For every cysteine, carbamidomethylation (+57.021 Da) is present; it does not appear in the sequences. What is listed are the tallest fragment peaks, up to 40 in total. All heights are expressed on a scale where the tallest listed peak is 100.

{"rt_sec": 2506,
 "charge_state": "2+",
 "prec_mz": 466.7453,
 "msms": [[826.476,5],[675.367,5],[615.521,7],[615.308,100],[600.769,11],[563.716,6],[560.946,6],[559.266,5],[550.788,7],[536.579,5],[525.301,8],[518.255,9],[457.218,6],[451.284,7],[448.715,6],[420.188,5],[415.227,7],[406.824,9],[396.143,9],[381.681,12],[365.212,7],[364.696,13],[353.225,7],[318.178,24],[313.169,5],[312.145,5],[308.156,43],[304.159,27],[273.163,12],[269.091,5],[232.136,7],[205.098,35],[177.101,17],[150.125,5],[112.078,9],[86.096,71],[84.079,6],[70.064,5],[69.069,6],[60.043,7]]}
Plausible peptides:
1. GFIPVDER (confidence 95%)
Modified residues: none
Precursor mass error: -0.3 ppm
Intensity explained: 64%
Bond coverage: 4 of 7
Protein: dihydrolipoyl dehydrogenase (L484_007729, W9QVW5)
Location: 374-381
Precursor neutral mass: 931.476 Da
Order not fixed by the main ion series: G1-F2, V5-D6, E7-R8
Fragment ions: imm(P) (70.064); imm(L/I) (86.096); a2+ (177.101); b2+ (205.098); y2+ (304.159); y5++ (308.156); b3+ (318.178); y6++ (364.696); b4+ (415.227); y4+ (518.255); y5+ (615.308)

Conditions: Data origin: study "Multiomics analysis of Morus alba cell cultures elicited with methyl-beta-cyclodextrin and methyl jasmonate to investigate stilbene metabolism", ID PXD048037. The sample originates from Morus alba. Recorded for this sample: material: suspension culture cells; extract: total protein, phenol extraction, tryptic digest; time: 72 h. Cleavage enzyme: trypsin. Instrument used: 6550 iFunnel Q-TOF LC/MS. Fragmentation used: CID.